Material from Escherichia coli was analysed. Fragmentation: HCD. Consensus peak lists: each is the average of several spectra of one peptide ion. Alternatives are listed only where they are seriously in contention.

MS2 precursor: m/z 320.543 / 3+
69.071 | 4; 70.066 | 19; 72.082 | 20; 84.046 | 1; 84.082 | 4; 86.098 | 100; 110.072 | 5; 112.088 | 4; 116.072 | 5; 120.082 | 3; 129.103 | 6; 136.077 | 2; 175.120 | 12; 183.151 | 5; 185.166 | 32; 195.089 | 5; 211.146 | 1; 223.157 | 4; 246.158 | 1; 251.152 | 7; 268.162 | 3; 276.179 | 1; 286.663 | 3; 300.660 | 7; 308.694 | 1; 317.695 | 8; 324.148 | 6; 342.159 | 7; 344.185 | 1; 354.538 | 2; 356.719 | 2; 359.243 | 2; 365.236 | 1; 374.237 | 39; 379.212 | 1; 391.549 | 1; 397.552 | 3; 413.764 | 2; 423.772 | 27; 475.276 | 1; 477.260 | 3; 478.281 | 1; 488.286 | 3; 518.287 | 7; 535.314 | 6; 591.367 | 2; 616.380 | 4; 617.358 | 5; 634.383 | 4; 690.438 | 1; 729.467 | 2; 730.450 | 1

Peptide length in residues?
Residue count: 8.

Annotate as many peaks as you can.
{"175.120": "y1 +R", "535.314": "y4 +GFR", "268.162": "y4++", "634.383": "y5 +V", "317.695": "y5++", "374.237": "y6++ +L", "423.772": "y7++ +V", "518.287": "y4-NH3", "617.358": "y5-NH3", "185.166": "a2", "72.082": "imm V", "86.098": "imm L/I", "112.088": "imm R-NH3", "120.082": "imm F"}

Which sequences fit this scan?
IVLVGFRR - confident, 99%

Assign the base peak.
The ion imm L/I gives the peak at m/z 86.098; it corresponds to the immonium ion of leucine or isoleucine.